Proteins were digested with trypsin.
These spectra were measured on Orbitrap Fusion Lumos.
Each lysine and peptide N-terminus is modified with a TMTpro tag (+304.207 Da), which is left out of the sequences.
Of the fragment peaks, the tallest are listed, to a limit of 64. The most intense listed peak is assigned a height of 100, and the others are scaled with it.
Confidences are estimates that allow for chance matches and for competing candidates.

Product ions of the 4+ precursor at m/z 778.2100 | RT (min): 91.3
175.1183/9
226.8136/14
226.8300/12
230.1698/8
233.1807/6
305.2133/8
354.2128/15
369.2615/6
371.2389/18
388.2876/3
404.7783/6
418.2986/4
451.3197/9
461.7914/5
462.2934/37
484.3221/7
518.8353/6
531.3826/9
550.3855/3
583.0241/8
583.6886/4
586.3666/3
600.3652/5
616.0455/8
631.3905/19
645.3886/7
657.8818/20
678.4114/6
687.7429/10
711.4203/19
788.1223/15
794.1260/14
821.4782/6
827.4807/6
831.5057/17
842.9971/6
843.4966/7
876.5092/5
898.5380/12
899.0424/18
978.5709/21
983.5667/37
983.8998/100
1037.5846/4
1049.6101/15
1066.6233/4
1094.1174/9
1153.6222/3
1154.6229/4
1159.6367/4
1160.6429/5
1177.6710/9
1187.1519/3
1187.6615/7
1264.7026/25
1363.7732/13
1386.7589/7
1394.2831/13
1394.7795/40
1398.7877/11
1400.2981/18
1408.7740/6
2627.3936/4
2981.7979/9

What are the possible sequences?
KADLYDKVSQAFTVFLPVR
Confidence: high, 99%
Competing matches: -

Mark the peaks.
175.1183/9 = y1
226.8136/14 = n/a
226.8300/12 = n/a
230.1698/8 = n/a
233.1807/6 = n/a
305.2133/8 = cleaved tag
354.2128/15 = y3-NH3
369.2615/6 = b1++
371.2389/18 = y3
388.2876/3 = n/a
404.7783/6 = b2++
418.2986/4 = n/a
451.3197/9 = n/a
461.7914/5 = n/a
462.2934/37 = b3++
484.3221/7 = y4
518.8353/6 = b4++
531.3826/9 = n/a
550.3855/3 = n/a
583.0241/8 = b7+++
583.6886/4 = n/a
586.3666/3 = n/a
600.3652/5 = b5++
616.0455/8 = b8+++
631.3905/19 = y5
645.3886/7 = n/a
657.8818/20 = b6++
678.4114/6 = n/a
687.7429/10 = b10+++
711.4203/19 = b11+++
788.1223/15 = n/a
794.1260/14 = b13+++
821.4782/6 = n/a
827.4807/6 = n/a
831.5057/17 = y7
842.9971/6 = n/a
843.4966/7 = n/a
876.5092/5 = n/a
898.5380/12 = y13++
899.0424/18 = y13++ iso1
978.5709/21 = y8
983.5667/37 = n/a
983.8998/100 = n/a
1037.5846/4 = y15++
1049.6101/15 = y9
1066.6233/4 = b11++
1094.1174/9 = y16++
1153.6222/3 = n/a
1154.6229/4 = n/a
1159.6367/4 = n/a
1160.6429/5 = y10-NH3
1177.6710/9 = y10
1187.1519/3 = y18++
1187.6615/7 = y18++ iso1
1264.7026/25 = y11
1363.7732/13 = y12
1386.7589/7 = n/a
1394.2831/13 = n/a
1394.7795/40 = n/a
1398.7877/11 = n/a
1400.2981/18 = n/a
1408.7740/6 = n/a
2627.3936/4 = n/a
2981.7979/9 = n/a

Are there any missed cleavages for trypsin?
2, on the C-terminal side of K1 and K7.

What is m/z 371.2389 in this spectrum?
The peak at m/z 371.2389 comes from y3, that is, the last 3 residues (PVR), charge 1+.

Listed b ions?
b1, b2, b3, b4, b5, b6, b7, b8, b10, b11 and b13.